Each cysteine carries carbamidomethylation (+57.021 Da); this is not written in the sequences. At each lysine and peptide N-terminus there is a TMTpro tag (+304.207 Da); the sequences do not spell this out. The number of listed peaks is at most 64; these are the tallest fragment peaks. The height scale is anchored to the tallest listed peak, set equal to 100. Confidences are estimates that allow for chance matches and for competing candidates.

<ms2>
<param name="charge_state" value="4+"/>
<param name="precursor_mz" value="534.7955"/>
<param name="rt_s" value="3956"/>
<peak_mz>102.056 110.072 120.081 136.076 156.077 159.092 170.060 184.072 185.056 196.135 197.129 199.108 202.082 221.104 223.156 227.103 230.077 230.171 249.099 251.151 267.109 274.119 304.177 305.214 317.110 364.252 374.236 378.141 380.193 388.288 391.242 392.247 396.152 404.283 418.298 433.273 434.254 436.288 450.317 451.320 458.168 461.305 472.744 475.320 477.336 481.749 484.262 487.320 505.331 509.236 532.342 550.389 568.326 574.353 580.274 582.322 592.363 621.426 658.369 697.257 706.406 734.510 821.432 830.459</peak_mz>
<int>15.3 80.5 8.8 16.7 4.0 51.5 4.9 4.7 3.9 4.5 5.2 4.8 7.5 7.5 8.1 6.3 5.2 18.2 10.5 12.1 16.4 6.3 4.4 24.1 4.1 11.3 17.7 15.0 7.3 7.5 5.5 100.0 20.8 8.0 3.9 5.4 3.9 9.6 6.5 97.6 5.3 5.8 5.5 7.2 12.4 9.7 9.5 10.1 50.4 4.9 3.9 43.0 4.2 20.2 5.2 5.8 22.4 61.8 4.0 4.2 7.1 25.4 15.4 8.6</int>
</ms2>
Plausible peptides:
- SLSNDWEEHLAVK: secure
Calculated mass: 2135.1508 Da
Error: +1.0 ppm
Explained intensity: 77%
Bonds covered: 10 of 12
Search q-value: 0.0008
Measured neutral mass: 2135.153 Da
Residues whose order the peaks leave open: W6-E8
Peaks accounted for:
- 392.247: b1
- 451.320: y1
- 110.072: immonium H
- 621.426: y3
- 159.092: immonium W
- 505.331: b2
- 550.389: y2
- 734.510: y4
- 305.214: tag ion
- 592.363: b3
- 396.152: internal-EEH
- 574.353: b3-H2O
- 267.109: internal-EH
- 821.432: b5
- 102.056: immonium E
- 378.141: internal-EEH-H2O
- 477.336: a2
- 251.151: internal-HL
- 364.252: a1
- 249.099: internal-EH-H2O
- 487.320: b2-H2O
- 436.288: y5^2+
- 223.156: internal-HL-CO
- 202.082: internal-SN
- 380.193: internal-EHL
- 706.406: b4
- 230.077: internal-ND
- 509.236: internal-EEHL
- 184.072: internal-SN-H2O
- 317.110: internal-SND
- 658.369: y8^2+

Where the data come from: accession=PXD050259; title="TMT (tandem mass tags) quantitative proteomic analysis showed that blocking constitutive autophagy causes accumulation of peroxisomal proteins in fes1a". Sample from Arabidopsis thaliana. Recorded for this sample: material: seedlings; medium: MS solid medium. Protease used: trypsin. These are HCD spectra acquired on Q Exactive HF.